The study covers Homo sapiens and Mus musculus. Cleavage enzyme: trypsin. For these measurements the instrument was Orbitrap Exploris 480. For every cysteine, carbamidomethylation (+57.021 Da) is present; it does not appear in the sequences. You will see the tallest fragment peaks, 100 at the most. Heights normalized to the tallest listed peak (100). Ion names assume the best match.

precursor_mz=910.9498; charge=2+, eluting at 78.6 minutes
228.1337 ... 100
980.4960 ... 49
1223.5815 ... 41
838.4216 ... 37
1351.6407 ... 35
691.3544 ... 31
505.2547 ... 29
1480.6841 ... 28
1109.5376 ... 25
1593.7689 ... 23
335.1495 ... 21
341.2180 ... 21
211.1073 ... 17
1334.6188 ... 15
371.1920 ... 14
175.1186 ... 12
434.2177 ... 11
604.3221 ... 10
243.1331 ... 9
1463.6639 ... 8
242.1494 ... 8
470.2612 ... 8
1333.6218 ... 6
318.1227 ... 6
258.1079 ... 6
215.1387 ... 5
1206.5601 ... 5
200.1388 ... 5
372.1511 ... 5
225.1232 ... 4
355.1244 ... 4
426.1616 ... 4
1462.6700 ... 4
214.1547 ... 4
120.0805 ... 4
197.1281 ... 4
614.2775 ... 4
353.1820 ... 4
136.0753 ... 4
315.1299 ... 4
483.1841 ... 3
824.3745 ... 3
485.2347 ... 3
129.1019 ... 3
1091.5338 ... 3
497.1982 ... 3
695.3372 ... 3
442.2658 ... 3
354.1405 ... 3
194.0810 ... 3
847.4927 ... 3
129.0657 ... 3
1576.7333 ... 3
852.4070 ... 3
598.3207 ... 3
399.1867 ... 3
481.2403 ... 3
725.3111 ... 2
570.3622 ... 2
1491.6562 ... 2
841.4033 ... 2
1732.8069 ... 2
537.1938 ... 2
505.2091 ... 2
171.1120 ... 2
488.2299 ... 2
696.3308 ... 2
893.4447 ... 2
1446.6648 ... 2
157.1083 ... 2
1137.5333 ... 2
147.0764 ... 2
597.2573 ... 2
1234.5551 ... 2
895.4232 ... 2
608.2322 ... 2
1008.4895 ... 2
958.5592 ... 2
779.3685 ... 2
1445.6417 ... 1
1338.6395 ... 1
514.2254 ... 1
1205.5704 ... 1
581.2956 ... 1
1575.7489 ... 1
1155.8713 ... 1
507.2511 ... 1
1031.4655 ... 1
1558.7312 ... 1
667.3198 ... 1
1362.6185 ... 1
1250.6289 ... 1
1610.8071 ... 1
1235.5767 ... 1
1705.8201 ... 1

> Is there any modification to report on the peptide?
No, there is none to report.

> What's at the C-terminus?
Residue: arginine (R).

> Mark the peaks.
y1 +R (175.1186) | y2 +C (335.1495) | y3 +V (434.2177) | y4 +A (505.2547) | y5 +V (604.3221) | y6 +S (691.3544) | y7 +F (838.4216) | y9 +AA (980.4960) | y10 +E (1109.5376) | y11 +N (1223.5815) | y12 +Q (1351.6407) | y13 +E (1480.6841) | y14 +L (1593.7689) | b2 +VQ (228.1337) | b3 +L (341.2180) | b4 +E (470.2612) | b5 +Q (598.3207) | b7 +NE (841.4033) | y1-H2O (157.1083) | y2-NH3 (318.1227) | y4-NH3 (488.2299) | y10-H2O (1091.5338) | y11-H2O (1205.5704) | y11-NH3 (1206.5601) | y12-H2O (1333.6218) | y12-NH3 (1334.6188) | y12-H2O²⁺ (667.3198) | y13-H2O (1462.6700) | y13-NH3 (1463.6639) | y14-H2O (1575.7489) | y14-NH3 (1576.7333) | y15-H2O²⁺ (852.4070) | b2-NH3 (211.1073) | b5-NH3 (581.2956) | b6-NH3 (695.3372) | b7-NH3 (824.3745) | a2 (200.1388) | a4 (442.2658) | int(VA) (171.1120) | int(QL-CO) (214.1547) | int(LE-CO) (215.1387) | int(LE-H2O) (225.1232) | int(QL) (242.1494) | int(LE) (243.1331) | int(EQ) (258.1079) | int(NEA) (315.1299) | int(QLE-H2O) (353.1820) | int(EQN-H2O) (354.1405) | int(QLE) (371.1920) | int(EQN) (372.1511) | int(LEQN) (485.2347) | F immonium (120.0805)

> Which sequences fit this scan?
VQLEQNEAAFSVAVCR (confidence 0.99)

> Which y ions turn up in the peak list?
y1, y2, y3, y4, y5, y6, y7, y9, y10, y11, y12, y13 and y14.

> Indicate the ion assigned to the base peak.
m/z 228.1337 is identified as b2, representing the first 2 residues (VQ), charge 1+.

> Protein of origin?
Splicing factor 3B subunit 3 (SF3B3, Q15393, Homo sapiens), residues 880 to 895; the same sequence is also encoded elsewhere (other genes: 1).

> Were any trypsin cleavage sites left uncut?
No.